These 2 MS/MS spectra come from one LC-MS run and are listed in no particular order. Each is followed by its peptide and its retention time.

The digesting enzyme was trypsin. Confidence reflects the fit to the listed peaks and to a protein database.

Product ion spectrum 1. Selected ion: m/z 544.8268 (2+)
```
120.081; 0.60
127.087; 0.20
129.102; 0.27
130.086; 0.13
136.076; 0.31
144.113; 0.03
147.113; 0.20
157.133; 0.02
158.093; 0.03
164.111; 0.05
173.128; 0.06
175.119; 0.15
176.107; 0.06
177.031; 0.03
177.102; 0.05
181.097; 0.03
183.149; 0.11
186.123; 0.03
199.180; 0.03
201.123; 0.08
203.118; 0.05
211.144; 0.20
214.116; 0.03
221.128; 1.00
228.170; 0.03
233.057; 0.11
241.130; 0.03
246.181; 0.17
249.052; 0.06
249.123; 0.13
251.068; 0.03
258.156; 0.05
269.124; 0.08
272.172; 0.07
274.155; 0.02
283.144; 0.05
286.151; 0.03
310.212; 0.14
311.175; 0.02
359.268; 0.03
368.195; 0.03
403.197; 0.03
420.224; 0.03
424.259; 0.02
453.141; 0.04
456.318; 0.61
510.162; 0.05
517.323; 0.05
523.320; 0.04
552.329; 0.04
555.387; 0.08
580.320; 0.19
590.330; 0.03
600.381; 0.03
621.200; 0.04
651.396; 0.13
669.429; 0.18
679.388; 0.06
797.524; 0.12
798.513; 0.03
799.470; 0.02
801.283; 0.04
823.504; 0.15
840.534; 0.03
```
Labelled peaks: 147.113 y1, 246.181 y2, 359.268 y3, 456.318 y4, 555.387 y5, 669.429 y6, 840.534 y7, 249.123 b2, 420.224 b3, 129.102 y1-18, 130.086 y1-17, 228.170 y2-18, 823.504 y7-17, 403.197 b3-17, 221.128 a2, 183.149 int PL-28, 211.144 int PL, 258.156 int K[+43.0058]N-28, 286.151 int K[+43.0058]N, 310.212 int VPL, 424.259 int NVPL, 120.081 immonium F
Top candidate: TFK[+43.0058]NVPLVK
How sure: 0.90
Elution time: 53.3 minutes

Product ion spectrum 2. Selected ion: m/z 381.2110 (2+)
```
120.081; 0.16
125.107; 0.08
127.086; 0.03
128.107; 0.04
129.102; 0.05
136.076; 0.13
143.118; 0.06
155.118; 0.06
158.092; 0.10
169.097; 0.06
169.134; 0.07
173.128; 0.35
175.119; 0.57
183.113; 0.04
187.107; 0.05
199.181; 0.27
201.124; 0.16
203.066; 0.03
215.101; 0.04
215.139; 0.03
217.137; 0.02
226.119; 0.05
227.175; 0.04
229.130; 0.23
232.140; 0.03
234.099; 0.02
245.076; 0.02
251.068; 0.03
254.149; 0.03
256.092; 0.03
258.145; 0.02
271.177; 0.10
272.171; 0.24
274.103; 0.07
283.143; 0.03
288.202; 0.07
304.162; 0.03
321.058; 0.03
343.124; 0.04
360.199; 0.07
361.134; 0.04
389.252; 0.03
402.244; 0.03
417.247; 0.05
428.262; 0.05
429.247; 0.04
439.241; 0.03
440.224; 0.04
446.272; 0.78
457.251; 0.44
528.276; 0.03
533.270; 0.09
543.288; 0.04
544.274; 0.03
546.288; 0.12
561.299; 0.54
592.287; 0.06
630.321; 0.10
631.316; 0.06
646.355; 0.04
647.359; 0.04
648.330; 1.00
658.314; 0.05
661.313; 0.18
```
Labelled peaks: 175.119 y1, 288.202 y2, 389.252 y3, 446.272 y4, 561.299 y5, 648.330 y6, 201.124 b2, 158.092 y1-17, 271.177 y2-17, 428.262 y4-18, 429.247 y4-17, 543.288 y5-18, 544.274 y5-17, 630.321 y6-18, 183.113 b2-18, 173.128 a2, 203.066 int SD, 215.139 int TI, 256.092 int DGT-18, 274.103 int DGT, 361.134 int SDGT
Top candidate: LSDGTIR
How sure: 0.90
Elution time: 21.8 minutes